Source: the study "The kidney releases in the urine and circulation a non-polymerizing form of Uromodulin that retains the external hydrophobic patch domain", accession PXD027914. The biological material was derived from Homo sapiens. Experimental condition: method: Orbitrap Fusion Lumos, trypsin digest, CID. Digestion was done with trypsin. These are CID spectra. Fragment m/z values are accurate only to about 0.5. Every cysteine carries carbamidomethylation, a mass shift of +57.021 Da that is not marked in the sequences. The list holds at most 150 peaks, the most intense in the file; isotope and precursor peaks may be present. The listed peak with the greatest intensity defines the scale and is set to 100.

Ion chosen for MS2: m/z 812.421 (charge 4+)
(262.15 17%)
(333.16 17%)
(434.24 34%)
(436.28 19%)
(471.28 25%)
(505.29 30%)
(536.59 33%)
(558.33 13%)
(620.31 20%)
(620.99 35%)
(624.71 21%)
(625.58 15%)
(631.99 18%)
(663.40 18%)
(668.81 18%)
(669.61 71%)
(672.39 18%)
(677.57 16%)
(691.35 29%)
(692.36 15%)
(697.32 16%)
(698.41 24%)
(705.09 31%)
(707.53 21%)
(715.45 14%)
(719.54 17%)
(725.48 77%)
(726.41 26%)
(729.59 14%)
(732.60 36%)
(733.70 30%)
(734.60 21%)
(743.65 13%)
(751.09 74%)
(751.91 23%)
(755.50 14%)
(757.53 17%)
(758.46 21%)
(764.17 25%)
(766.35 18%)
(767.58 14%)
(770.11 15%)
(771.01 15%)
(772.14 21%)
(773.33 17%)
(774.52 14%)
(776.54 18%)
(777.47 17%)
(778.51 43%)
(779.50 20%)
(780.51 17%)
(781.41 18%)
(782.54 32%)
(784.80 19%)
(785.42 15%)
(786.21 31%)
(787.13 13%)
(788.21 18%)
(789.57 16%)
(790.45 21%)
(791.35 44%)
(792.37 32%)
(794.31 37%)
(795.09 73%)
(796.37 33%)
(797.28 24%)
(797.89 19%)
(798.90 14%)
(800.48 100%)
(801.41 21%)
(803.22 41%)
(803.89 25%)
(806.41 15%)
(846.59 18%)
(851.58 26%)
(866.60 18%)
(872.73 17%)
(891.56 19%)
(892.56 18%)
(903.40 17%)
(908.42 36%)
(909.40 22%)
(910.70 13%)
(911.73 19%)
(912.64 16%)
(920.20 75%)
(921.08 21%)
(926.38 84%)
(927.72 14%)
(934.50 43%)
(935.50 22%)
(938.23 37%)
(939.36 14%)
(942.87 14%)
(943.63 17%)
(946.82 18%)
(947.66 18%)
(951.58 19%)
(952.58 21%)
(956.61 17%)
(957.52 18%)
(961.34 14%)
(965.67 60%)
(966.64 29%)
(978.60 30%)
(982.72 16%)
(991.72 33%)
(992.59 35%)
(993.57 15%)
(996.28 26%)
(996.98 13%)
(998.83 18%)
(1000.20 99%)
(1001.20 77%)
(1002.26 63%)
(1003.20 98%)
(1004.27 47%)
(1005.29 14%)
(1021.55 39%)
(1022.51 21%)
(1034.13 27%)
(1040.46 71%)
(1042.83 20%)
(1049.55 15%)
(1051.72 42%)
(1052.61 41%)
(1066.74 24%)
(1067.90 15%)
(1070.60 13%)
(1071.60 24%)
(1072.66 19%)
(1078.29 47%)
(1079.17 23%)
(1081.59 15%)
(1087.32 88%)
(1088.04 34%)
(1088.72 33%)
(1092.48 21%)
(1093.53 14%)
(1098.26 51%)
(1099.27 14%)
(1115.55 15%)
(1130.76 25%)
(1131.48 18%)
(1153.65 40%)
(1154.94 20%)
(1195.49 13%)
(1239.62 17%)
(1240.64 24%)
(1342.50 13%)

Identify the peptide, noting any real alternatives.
{"KLGGDPEKINPVCPADLVIDHSIQVDFNR": "confident"}

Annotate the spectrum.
[(436.28, "y3"), (471.28, "b5"), (697.32, "b7"), (705.09, "b13 2+"), (732.60, "y19 3+"), (778.51, "y6"), (779.50, "y6 isotope"), (786.21, "b22 3+"), (846.59, "b16 2+"), (891.56, "y7"), (920.20, "y16 2+"), (926.38, "y24 3+"), (952.58, "b18 2+"), (978.60, "y8"), (1000.20, "y17 2+"), (1049.55, "y18 2+"), (1066.74, "b20 2+"), (1098.26, "y19 2+"), (1115.55, "y9")]

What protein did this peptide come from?
Cytoplasmic aconitate hydratase (ACO1, P21399), residues 106 to 134.

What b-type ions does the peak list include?
b5, b7, b13, b16, b18, b20 and b22.

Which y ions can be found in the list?
y3, y6, y7, y8, y9, y16, y17, y18, y19 and y24.